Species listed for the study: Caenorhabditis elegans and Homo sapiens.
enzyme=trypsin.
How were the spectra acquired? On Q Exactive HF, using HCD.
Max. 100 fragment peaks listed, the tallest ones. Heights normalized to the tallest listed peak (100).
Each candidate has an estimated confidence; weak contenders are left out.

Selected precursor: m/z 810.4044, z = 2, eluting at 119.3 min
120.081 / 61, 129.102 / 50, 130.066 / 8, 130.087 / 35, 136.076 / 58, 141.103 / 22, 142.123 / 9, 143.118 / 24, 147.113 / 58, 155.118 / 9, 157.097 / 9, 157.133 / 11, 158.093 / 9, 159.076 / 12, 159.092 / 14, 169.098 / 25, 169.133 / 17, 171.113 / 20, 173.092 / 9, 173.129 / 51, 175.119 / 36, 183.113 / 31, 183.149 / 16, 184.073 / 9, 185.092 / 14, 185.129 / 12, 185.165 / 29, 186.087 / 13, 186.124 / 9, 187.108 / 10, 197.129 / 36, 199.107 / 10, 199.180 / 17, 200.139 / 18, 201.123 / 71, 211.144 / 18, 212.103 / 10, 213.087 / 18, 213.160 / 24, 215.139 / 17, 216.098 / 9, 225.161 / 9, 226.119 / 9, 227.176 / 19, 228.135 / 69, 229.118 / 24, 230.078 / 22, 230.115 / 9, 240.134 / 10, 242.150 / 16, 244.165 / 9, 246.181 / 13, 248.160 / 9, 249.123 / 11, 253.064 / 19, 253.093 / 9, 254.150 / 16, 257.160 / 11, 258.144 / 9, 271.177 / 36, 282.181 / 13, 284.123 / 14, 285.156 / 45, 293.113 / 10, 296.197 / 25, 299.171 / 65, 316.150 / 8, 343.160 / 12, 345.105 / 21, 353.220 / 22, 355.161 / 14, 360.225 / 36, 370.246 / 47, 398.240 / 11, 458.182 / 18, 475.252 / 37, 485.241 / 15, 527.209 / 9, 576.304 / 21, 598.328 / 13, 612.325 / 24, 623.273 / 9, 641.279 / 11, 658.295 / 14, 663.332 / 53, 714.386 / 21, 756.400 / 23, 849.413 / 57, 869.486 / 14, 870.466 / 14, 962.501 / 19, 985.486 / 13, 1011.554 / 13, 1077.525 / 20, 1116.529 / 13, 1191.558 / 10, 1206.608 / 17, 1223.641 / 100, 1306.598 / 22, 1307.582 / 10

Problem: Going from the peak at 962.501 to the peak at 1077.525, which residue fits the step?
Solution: Between the peaks lies a gap of 115.024, matching aspartate (D), for which the residue mass is 115.027.

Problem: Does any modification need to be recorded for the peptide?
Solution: Yes: deamidation on N11.

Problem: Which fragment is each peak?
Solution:
147.113 → y1
246.181 → y2
360.225 → y3
475.252 → y4
576.304 → y5
663.332 → y6
849.413 → y7
962.501 → y8
1077.525 → y9
1191.558 → y10
1306.598 → y11
201.123 → b2
129.102 → y1-H2O
130.087 → y1-NH3
183.113 → b2-H2O
296.197 → b3-H2O
641.279 → b6-NH3
173.129 → a2
316.150 → internal SID
343.160 → internal IDN
345.105 → internal DND
159.092 → imm. W

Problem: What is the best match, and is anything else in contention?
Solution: LSIDNDIWSTN[+0.9840]NVK [high, 95%]

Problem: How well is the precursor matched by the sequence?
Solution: Calculated m/z: 810.3992; error: +6.4 ppm.

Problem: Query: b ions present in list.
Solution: b2.

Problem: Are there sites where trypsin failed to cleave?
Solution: No missed cleavages.

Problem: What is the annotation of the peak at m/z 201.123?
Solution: Assignment for m/z 201.123: b2, i.e. the first 2 residues (LS), charge 1+.